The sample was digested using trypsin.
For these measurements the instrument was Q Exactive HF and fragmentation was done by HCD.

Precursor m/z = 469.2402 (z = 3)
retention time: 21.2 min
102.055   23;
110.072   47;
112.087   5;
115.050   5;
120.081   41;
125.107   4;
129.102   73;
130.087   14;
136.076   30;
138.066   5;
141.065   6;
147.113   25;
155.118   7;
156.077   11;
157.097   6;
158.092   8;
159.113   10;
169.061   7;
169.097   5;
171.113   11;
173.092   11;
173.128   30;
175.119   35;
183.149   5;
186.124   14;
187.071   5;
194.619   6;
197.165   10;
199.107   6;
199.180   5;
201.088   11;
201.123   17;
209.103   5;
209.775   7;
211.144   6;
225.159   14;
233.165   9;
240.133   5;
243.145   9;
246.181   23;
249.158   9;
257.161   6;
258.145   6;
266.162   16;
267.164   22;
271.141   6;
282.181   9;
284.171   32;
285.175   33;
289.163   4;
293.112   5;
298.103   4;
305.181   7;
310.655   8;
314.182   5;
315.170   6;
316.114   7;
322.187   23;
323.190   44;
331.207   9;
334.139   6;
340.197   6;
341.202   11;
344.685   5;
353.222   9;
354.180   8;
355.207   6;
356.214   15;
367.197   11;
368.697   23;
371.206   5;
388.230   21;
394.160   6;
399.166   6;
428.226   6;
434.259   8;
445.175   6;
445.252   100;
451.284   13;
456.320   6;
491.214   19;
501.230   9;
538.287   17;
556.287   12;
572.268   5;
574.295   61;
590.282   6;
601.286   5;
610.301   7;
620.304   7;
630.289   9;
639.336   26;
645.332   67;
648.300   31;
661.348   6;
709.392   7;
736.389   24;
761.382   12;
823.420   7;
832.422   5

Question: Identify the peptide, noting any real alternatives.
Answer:
1) GKEGEFIAEGGGVR, 99%

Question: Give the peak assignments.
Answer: 102.055 (Imm-E), 112.087 (Imm-R-NH3), 120.081 (Imm-F), 158.092 (y1-NH3), 169.097 (b2-NH3), 175.119 (y1), 186.124 (b2), 194.619 (y4 2+), 257.161 (y2-NH3), 271.141 (int. GGGV), 298.103 (int. EGE-H2O), 314.182 (y3-NH3), 315.170 (b3), 316.114 (int. EGE), 331.207 (y3), 334.139 (int. GEF), 354.180 (b4-H2O), 371.206 (y4-NH3), 388.230 (y4), 428.226 (y5-NH3), 445.252 (y5), 501.230 (b5), 556.287 (y6-H2O), 574.295 (y6), 620.304 (a6), 630.289 (b6-H2O), 645.332 (y7), 648.300 (b6), 761.382 (b7), 832.422 (b8)

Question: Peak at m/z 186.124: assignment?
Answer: You are looking at b2 at m/z 186.124, which corresponds to the first 2 residues (GK), charge 1+.

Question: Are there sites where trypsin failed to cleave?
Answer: After K2; 1 in total.

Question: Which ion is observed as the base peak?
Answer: It is y5 at m/z 445.252: the last 5 residues (GGGVR), charge 1+.